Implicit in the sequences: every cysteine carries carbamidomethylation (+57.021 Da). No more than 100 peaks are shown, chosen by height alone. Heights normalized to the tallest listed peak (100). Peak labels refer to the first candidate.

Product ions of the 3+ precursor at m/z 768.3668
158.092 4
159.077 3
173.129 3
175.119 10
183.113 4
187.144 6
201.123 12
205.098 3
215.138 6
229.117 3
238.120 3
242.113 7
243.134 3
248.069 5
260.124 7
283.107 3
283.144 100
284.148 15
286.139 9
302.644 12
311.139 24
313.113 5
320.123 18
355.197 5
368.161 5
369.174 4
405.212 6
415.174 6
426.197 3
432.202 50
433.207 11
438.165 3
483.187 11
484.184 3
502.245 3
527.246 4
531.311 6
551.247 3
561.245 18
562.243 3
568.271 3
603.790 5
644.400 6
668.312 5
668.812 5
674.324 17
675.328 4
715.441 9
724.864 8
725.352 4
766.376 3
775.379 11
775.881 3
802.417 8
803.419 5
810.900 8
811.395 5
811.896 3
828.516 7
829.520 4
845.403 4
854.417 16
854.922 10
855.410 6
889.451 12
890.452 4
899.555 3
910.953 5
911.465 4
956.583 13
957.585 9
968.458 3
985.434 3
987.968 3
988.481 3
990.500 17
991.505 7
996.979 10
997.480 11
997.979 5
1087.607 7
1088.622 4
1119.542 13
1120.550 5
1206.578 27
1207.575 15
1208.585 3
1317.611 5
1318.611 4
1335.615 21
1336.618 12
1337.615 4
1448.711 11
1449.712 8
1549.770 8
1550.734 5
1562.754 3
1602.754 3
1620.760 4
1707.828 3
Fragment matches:
y1-NH3 158.092
internal-SA 159.077
y1 175.119
internal-TL-CO 187.144
internal-FG 205.098
internal-TL 215.138
internal-DI 229.117
internal-SAT-H2O 242.113
internal-LE 243.134
internal-SAT 260.124
a2 283.144
a2 isotope 284.148
internal-GDI 286.139
b2 311.139
internal-FGD 320.123
b3 368.161
y3-NH3 415.174
y3 432.202
internal-FGDI 433.207
b4 483.187
y4 561.245
y4 isotope 562.243
y10++ 603.790
y11++ 668.312
y11++ isotope 668.812
y5 674.324
y5 isotope 675.328
y12++ 724.864
y13-H2O++ 766.376
y13++ 775.379
y13++ isotope 775.881
y6 802.417
y6 isotope 803.419
y14++ 810.900
y14++ isotope 811.395
y14++ 2nd isotope 811.896
y15-H2O++ 845.403
y15++ 854.417
y15++ isotope 854.922
y7 889.451
y7 isotope 890.452
y16++ 910.953
b9 968.458
y18-H2O++ 987.968
y8 990.500
y8 isotope 991.505
y18++ 996.979
y18++ isotope 997.480
y18++ 2nd isotope 997.979
y9 1119.542
y9 isotope 1120.550
y10 1206.578
y10 isotope 1207.575
y10 2nd isotope 1208.585
y11-H2O 1317.611
y11-H2O isotope 1318.611
y11 1335.615
y11 isotope 1336.618
y11 2nd isotope 1337.615
y12 1448.711
y12 isotope 1449.712
y13 1549.770
y14-H2O 1602.754
y14 1620.760
y15 1707.828
Proposed peptide: YFGDISATLESETSKLEPCR - 0.99
Mods: only the fixed ones
Elemental formula: C99H155N25O36S
Calculated mass: 2302.0787 Da
Mass error: -0.1 ppm
Matched intensity: 79%
Bonds covered: 17 of 19
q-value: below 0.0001
Protein: Mitochondrial-processing peptidase subunit beta (EmuJ_000113700, A0A087VZ00)
Species: Echinococcus multilocularis
Order taken from the database: Y1-F2, P18-C19
Likely also present: LSSCMGAIAIGDLVK [z=2] - b2 201.123, y5 531.311, y6 644.400, y8 828.516, y9 899.555

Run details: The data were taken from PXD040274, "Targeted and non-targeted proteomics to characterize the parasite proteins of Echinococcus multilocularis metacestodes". organism=Echinococcus multilocularis. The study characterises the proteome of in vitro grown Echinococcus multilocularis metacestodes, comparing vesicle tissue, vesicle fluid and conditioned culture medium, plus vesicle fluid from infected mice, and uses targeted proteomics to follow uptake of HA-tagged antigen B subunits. Sample conditions: material: metacestode vesicle tissue; method: nanoLC C18, Q Exactive, data-dependent label-free. Proteins were proteolysed with trypsin. Fragmentation type: HCD.